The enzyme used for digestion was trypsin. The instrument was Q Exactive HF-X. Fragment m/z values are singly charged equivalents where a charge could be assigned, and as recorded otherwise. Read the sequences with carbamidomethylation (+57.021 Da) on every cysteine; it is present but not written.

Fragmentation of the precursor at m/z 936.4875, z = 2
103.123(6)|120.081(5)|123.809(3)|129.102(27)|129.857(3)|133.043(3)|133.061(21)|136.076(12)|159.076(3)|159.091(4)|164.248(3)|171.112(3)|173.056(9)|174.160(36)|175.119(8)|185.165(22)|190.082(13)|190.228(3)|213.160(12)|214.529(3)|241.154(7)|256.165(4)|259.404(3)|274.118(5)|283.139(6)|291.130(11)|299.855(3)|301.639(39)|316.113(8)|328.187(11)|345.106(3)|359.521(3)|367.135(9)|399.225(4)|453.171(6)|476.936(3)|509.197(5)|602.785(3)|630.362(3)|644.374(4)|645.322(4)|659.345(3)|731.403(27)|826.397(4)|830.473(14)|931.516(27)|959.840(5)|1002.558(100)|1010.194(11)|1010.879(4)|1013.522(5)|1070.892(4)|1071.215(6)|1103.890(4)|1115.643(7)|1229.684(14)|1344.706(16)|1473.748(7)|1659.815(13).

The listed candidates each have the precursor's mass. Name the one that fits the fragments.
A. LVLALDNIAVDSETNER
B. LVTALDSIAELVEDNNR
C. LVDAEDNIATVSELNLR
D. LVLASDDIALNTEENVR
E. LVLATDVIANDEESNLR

C (LVDAEDNIATVSELNLR). b and y ions with a match: 3 for A, 3 for B, 14 for C, 3 for D and 3 for E.

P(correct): 0.99
Fragment annotation:
mz,ion
175.119,y1
185.165,a2
213.160,b2
316.113,DAE internal
328.187,b3
399.225,b4
644.374,y5
731.403,y6
830.473,y7
931.516,y8
1002.558,y9
1115.643,y10
1229.684,y11
1344.706,y12
1473.748,y13
1659.815,y15